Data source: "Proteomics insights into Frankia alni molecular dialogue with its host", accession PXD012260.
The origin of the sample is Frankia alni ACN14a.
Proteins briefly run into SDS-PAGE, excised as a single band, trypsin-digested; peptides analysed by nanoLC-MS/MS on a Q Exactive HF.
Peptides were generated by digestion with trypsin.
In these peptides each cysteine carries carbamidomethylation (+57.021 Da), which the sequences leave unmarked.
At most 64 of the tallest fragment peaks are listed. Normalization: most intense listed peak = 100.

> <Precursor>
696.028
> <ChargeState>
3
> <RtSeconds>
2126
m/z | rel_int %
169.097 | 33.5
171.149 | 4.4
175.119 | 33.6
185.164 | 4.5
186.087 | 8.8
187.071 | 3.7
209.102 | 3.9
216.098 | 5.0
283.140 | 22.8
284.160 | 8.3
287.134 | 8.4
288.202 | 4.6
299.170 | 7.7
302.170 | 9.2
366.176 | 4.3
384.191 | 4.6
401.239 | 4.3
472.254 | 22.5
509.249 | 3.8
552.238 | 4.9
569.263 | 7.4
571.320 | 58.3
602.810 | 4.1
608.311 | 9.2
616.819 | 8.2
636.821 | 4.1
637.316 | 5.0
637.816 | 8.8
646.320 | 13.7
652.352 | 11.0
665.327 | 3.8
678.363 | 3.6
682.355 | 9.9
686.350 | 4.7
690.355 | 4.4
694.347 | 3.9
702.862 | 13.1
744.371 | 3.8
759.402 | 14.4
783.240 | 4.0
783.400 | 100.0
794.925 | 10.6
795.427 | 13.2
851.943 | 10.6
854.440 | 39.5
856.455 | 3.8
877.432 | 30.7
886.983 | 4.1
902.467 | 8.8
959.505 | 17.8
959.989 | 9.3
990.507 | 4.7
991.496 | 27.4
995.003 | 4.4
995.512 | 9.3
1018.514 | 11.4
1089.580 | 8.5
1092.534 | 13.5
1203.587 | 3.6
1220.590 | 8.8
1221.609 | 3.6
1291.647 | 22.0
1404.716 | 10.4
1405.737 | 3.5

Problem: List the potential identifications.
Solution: PANTNALIAQTHAPDVPAER (firm)

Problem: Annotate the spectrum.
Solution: 169.097 b2, 175.119 y1, 186.087 AN internal, 209.102 HA internal, 216.098 NT internal, 283.140 b3, 287.134 y2-NH3, 299.170 NAL internal, 366.176 b4-H2O, 384.191 b4, 472.254 y4, 552.238 b6-NH3, 569.263 b6, 571.320 y5, 608.311 b12-NH3++, 616.819 b12++, 637.316 y12-H2O++, 637.816 y12-NH3++, 646.320 y12++, 652.352 b13++, 665.327 b7-NH3, 682.355 b7, 686.350 y6, 690.355 precursor-NH3+++, 694.347 y13-NH3++, 702.862 y13++, 759.402 y14++, 783.400 y7, 794.925 y15++, 795.427 b8, 851.943 y16++, 854.440 y8, 856.455 b17++, 902.467 y17++, 959.505 y18++, 991.496 y9, 995.003 y19++, 995.512 y19++ isotope, 1092.534 y10, 1203.587 y11-NH3, 1220.590 y11, 1291.647 y12, 1404.716 y13

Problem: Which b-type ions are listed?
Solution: b2, b3, b4, b6, b7, b8, b12, b13 and b17.

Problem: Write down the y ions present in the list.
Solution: y1, y4, y5, y6, y7, y8, y9, y10, y11, y12, y13, y14, y15, y16, y17, y18 and y19.

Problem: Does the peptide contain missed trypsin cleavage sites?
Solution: None.